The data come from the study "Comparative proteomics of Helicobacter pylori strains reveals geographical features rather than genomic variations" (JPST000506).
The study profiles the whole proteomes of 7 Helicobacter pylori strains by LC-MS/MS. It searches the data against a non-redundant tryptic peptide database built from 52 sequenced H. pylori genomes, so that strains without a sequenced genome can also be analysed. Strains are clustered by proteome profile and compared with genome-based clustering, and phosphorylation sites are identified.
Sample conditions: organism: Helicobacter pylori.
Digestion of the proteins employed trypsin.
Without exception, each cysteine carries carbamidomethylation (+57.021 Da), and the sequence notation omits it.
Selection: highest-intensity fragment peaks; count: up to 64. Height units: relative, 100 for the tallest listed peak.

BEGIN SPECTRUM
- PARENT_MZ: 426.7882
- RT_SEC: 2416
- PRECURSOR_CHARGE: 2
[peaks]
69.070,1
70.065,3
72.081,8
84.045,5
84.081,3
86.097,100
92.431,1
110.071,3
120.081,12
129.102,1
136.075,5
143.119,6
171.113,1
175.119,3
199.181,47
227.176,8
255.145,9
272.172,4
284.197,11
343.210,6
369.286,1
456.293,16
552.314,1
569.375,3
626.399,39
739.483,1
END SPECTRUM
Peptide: LIGILAPR - 99%
Formula: C40H73N11O9
Mass error: +3.0 ppm
Explained intensity: 86%
Stretches of unproven order: none
Marked peaks: 86.097 = Imm-L/I | 199.181 = a2 | 626.399 = y6 | 456.293 = y4 | 284.197 = b3 | 255.145 = y2-NH3 | 227.176 = b2 | 143.119 = int(IG-CO) | 343.210 = y3 | 272.172 = y2 | 70.065 = Imm-P | 175.119 = y1 | 569.375 = y5 | 171.113 = int(IG) | 739.483 = y7